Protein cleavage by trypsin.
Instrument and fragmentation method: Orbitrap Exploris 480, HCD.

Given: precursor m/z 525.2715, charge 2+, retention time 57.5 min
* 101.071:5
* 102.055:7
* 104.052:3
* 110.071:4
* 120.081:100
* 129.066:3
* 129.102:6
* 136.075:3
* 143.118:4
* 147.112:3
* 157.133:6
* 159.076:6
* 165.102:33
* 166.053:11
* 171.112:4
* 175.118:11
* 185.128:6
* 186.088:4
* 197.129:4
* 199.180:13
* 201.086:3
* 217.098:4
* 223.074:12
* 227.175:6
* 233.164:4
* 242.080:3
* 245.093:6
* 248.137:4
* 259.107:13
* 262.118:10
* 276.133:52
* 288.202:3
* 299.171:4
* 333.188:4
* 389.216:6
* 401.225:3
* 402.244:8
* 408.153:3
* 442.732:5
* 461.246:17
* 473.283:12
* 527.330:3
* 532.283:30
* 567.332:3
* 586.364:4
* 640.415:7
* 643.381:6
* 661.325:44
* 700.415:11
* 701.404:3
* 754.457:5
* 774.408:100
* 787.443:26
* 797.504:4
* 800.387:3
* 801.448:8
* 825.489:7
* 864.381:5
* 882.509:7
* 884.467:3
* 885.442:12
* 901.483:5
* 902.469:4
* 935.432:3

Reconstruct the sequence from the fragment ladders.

Precursor record: m/z 525.2715 | charge 2+ | neutral mass 1048.528 Da.

y-ion series, C-terminus onward, starting at 19.018 (water plus a proton):
y1 175.118: +156.100 = R
y3 333.188: +158.070 = a gap that could be A + S, or G + T
y(n) 461.246: +128.058 = a gap that could be Q, or A + G
y(n) 532.283: +71.037 = A
y(n) 661.325: +129.042 = E
y(n) 774.408: +113.083 = L/I
y(n) 902.469: +128.061 = Q
What is left from the last y ion to MH+: 147.07 = F

b ladder, starting at 1.007 for a proton, read from the N-terminus:
b2 276.133: +275.126 = a gap that could be F + Q, or K + M(+15.99)
b3 389.216: +113.083 = L/I

These singly charged ions give only part of the sequence: FQLEA<gap 128.058><gap 158.070>R. Any L could be I.

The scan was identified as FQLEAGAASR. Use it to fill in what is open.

GA accounts for the 128.058 gap (calc. 128.059).
AS accounts for the 158.070 gap (calc. 158.069).
Its calculated mass is 1048.530 Da, and the precursor gives 1048.528.

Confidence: 99%
Peak assignments:
101.07,imm Q
102.06,imm E
120.08,imm F
129.07,AG internal
159.08,AS internal
175.12,y1
201.09,EA internal
248.14,a2
259.11,b2-17
276.13,b2
333.19,y3
389.22,b3
442.73,y9-18(2+)
461.25,y5
532.28,y6
661.33,y7
774.41,y8
885.44,y9-17
902.47,y9
Probably mixed in: RAVTVLGGAGM(+15.99) (2+, m/z 524.29): y1 166.05, y2 223.07, y5 408.15, b5 527.33, b6 640.42, b8 754.46, b9 825.49, b10 882.51